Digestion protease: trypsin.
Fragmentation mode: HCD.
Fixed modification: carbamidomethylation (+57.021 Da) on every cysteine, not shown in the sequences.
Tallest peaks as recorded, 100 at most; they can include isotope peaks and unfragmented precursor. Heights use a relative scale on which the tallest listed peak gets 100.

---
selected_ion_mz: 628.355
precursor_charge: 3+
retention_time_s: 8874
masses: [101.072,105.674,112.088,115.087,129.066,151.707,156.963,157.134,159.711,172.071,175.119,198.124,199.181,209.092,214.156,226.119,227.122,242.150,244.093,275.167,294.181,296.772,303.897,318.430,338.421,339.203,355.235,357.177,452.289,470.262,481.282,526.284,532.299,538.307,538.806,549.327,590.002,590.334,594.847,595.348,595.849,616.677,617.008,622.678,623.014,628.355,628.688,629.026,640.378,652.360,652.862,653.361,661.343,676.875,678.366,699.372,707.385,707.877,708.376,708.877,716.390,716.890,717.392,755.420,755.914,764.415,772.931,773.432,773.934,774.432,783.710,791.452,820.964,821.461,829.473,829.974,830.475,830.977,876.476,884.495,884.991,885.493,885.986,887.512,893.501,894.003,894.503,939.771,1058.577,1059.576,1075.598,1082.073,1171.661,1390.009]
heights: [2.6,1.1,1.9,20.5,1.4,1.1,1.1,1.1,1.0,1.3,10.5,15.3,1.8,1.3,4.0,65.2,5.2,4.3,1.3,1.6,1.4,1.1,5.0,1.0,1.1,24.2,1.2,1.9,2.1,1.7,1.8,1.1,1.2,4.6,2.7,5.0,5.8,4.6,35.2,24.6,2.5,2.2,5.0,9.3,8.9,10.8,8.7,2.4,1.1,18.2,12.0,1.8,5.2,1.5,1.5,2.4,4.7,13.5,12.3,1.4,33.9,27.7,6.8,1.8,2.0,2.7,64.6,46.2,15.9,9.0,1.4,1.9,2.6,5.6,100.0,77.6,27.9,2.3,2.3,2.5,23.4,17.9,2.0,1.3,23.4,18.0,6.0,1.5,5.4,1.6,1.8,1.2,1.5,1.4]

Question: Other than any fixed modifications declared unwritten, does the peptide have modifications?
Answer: Yes. Modification(s): deamidation on N6.

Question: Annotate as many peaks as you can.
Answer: y1 at 175.119; y4 at 549.327; y4++ at 275.167; y5 at 678.366; y6 at 791.452; y8++ at 481.282; y9 at 1075.598; y9++ at 538.307; y10++ at 594.847; y11++ at 652.360; y12++ at 716.390; y13++ at 772.931; y14++ at 829.473; y15++ at 893.501; b2 at 226.119; b3 at 339.203; b4 at 452.289; y4-NH3 at 532.299; y5-NH3 at 661.343; y7-NH3 at 887.512; y9-NH3 at 1058.577; y10-NH3 at 1171.661; y12-H2O++ at 707.385; y12-NH3++ at 707.877; y13-NH3++ at 764.415; y14-NH3++ at 820.964; y15-H2O++ at 884.495; y15-NH3++ at 884.991; b2-NH3 at 209.092; a2 at 198.124; parent-NH3+++ at 622.678; parent+++ at 628.355; internal-NG at 172.071; internal-QL-CO at 214.156; internal-QL at 242.150; internal-QN(deam) at 244.093; internal-QLL at 355.235; internal-LQN(deam) at 357.177; internal-LLQN(deam) at 470.262; imm. Q at 101.072; imm. R-NH3 at 112.088; b2 isotope at 227.122; y9++ isotope at 538.806; y10++ isotope at 595.348; y10++ 2nd isotope at 595.849; parent-NH3+++ isotope at 623.014; parent+++ isotope at 628.688; parent+++ 2nd isotope at 629.026; y11++ isotope at 652.862; y11++ 2nd isotope at 653.361; y12-NH3++ isotope at 708.376; y12-NH3++ 2nd isotope at 708.877; y12++ isotope at 716.890; y12++ 2nd isotope at 717.392; y13++ isotope at 773.432; y13++ 2nd isotope at 773.934; y13++ 3rd isotope at 774.432; y14++ isotope at 829.974; y14++ 2nd isotope at 830.475; y14++ 3rd isotope at 830.977; y15-NH3++ isotope at 885.493; y15++ isotope at 894.003; y15++ 2nd isotope at 894.503; y9-NH3 isotope at 1059.576

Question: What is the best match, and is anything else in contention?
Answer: PQLLQN(deam)INGIIEAFRR
Reliability: firm, 99%

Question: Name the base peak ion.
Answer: m/z 829.473 = y14++; the last 14 residues (LLQNINGIIEAFRR), charge 2+.

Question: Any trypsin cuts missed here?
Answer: The number of missed sites is 1: after R15.

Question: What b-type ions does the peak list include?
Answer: b2, b3 and b4.